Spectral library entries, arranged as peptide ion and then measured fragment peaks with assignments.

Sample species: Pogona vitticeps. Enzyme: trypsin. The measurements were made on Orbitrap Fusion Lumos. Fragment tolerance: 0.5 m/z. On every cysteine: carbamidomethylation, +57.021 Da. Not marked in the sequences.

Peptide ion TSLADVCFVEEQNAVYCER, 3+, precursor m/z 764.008
1297.6, 523 (y10) | 1168.4, 476 | 1108.7, 470 | 1078.6, 449 | 1057.5, 438 | 1049.6, 741 |
1043.6, 446 | 1039.5, 588 (y8) | 1032.6, 507 | 1027.7, 475 | 1022.6, 667 | 1013.4, 658 |
1007.7, 448 | 1002.9, 552 | 993.5, 676 | 987.7, 459 | 980.8, 811 | 978.6, 471 |
974.7, 449 | 970.7, 766 | 966.7, 444 | 963.7, 587 | 960.4, 489 | 953.9, 561 |
948.8, 471 | 942.3, 515 | 936.7, 662 | 931.7, 814 | 924.6, 503 | 921.6, 629 |
917.5, 492 | 914.5, 442 | 911.6, 941 (y7) | 908.5, 601 | 904.5, 512 | 896.8, 564 |
894.0, 706 | 886.5, 552 | 879.7, 480 | 876.4, 622 | 874.4, 783 | 869.7, 475 |
865.7, 495 | 858.8, 476 | 842.8, 649 | 839.6, 491 | 831.6, 437 | 817.2, 561 |
802.5, 588 | 799.5, 524 | 797.5, 734 (y6) | 794.3, 522 | 791.2, 443 | 785.7, 499 |
768.7, 460 | 755.7, 522 | 747.5, 594 (b7 or b13 2+) | 745.3, 480 | 740.5, 629 | 726.5, 837 (y5) |
706.5, 440 | 632.3, 535 | 627.4, 999 (y4) | 593.4, 500
Match probability: 0.99